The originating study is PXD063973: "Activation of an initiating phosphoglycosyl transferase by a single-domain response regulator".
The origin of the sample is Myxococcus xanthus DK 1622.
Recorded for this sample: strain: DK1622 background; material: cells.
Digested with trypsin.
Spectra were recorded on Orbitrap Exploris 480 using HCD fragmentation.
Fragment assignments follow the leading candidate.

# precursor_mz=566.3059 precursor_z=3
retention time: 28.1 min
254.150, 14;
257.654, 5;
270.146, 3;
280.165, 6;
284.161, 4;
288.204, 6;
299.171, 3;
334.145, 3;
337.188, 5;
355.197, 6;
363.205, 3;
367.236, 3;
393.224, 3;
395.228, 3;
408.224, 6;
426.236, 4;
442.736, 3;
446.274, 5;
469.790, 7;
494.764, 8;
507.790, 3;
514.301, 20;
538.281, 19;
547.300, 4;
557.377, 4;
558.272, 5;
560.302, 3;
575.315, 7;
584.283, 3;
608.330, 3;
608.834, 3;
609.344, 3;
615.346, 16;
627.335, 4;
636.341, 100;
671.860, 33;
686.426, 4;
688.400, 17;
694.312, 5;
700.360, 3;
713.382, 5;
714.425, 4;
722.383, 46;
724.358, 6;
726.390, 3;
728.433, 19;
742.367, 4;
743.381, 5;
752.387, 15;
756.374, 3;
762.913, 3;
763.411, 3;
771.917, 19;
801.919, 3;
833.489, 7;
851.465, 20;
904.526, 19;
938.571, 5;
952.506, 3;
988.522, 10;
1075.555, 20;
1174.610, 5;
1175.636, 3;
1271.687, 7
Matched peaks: 446.274 y4 | 575.315 y5 +E | 688.400 y6 +L | 851.465 y7 +Y | 988.522 y8 +H | 494.764 y8 2+ | 1075.555 y9 +S | 538.281 y9 2+ | 1271.687 y11 +PV | 636.341 y11 2+ | 671.860 y12 2+ +A | 722.383 y13 2+ +T | 771.917 y14 2+ +V | 547.300 y15 3+ +P | 254.150 b3 +GPV | 355.197 b4 +T | 426.236 b5 +A | 627.335 y11-H2O 2+ | 713.382 y13-H2O 2+ | 762.913 y14-H2O 2+ | 763.411 y14-NH3 2+ | 337.188 b4-H2O | 408.224 b5-H2O | 560.302 precursor-H2O 3+ | 270.146 int TAP | 284.161 int PVS | 584.283 int PVSHY
What it could be: {"GPVTAPVSHYLETLGR": "very high"}
Formula: C76H121N21O23
Bonds covered: 11 of 15
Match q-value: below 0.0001
Protein: Conserved domain protein (MXAN_2993, Q1D821)
Residues: 459-474
Observed mass: 1695.896 Da
Further peaks fit a co-eluting peptide: VQAFEGIVIR/2 at m/z 566.33, with 288.204 y2 | 299.171 b3 | 557.377 y5 | 833.489 y7 | 904.526 y8